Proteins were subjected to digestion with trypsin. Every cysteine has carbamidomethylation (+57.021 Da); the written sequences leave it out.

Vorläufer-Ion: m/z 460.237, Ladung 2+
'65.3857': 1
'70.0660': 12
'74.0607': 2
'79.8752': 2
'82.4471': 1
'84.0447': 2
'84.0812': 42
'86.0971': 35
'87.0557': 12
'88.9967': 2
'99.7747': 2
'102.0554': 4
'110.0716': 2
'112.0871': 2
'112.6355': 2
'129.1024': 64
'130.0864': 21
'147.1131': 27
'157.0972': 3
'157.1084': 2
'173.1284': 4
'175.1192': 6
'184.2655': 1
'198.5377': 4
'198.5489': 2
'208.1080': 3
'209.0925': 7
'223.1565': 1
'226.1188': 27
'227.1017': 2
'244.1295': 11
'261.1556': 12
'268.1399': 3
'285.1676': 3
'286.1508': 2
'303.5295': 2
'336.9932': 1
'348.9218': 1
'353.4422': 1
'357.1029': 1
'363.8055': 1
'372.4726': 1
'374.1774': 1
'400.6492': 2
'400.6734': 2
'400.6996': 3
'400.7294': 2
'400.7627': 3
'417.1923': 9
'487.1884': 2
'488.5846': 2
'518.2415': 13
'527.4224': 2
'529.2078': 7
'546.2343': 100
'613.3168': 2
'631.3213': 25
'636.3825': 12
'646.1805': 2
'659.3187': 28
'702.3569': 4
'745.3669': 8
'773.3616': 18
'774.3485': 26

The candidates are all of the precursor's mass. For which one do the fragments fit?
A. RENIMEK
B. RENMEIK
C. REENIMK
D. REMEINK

Answer: D
Matched b and y ion counts: 3 for A, 3 for B, 3 for C and 7 for D.

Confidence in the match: 0.98
Peaks accounted for: {"imm E-H2O": 84.0447, "imm K-NH3": 84.0812, "imm L/I": 86.0971, "imm N": 87.0557, "imm E": 102.0554, "imm R-NH3": 112.0871, "y1-H2O": 129.1024, "y1-NH3": 130.0864, "y1": 147.1131, "y2-NH3": 244.1295, "y2": 261.1556, "b2-H2O": 268.1399, "b2": 286.1508, "int. MEI": 374.1774, "b3": 417.1923, "a4": 518.2415, "b4-NH3": 529.2078, "b4": 546.2343, "a5": 631.3213, "b5": 659.3187, "a6": 745.3669, "b6": 773.3616}